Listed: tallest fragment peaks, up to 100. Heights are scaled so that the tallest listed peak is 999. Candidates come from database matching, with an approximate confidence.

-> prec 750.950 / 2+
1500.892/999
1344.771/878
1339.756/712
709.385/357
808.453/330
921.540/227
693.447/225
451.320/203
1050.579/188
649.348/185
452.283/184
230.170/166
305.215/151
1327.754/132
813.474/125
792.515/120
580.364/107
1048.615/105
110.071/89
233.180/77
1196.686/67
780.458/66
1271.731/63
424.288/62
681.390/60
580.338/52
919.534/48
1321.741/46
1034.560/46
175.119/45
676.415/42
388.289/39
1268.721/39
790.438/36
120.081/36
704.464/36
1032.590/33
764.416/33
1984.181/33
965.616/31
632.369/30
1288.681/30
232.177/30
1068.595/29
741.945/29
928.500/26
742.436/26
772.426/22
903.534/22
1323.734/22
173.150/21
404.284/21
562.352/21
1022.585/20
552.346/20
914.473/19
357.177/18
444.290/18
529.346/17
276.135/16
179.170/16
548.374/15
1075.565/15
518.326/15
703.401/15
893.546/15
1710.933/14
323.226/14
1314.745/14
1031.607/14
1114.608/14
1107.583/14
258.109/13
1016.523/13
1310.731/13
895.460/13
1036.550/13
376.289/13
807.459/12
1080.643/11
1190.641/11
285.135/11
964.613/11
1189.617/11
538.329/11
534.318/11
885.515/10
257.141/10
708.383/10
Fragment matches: immonium F 120.081, tag ion 305.215, int QEV 357.177, a1 424.288, y1 451.320, b1 452.283, a2 552.346, y2-H2O 562.352, b2 580.338, y2 580.364, y3-NH3 676.415, a3 681.390, y3 693.447, b3 709.385, precursor-H2O++ 741.945, precursor-NH3++ 742.436, a4 780.458, b4-H2O 790.438, y4 792.515, b4 808.453, a5 893.546, b5-H2O 903.534, b5 921.540, a6 1022.585, y6-H2O 1031.607, y6-NH3 1032.590, b6 1050.579, precursor 1500.892
First choice: (+304.21)-FQEVLEK(+304.21)
Assignment confidence: confident, 99%
Mods: a TMTpro tag on the N-terminus and a TMTpro tag on K7
Formula: C57[13C]14H115N11[15N]4O19
Backbone bonds with an ion: 6 of 6
Organism: Rattus norvegicus
Measured neutral mass: 1499.885 Da
Residues whose order the peaks leave open: none

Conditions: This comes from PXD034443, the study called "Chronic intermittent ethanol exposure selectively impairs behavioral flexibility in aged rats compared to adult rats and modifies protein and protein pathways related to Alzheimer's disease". Species sampled: Rattus norvegicus. Sample details: material: hippocampus; time: young adult (8 weeks old at start); tmt mix: ethanol gavage and water gavage rats; fraction: 5. Digested with trypsin. The peptides were measured on Q Exactive HF.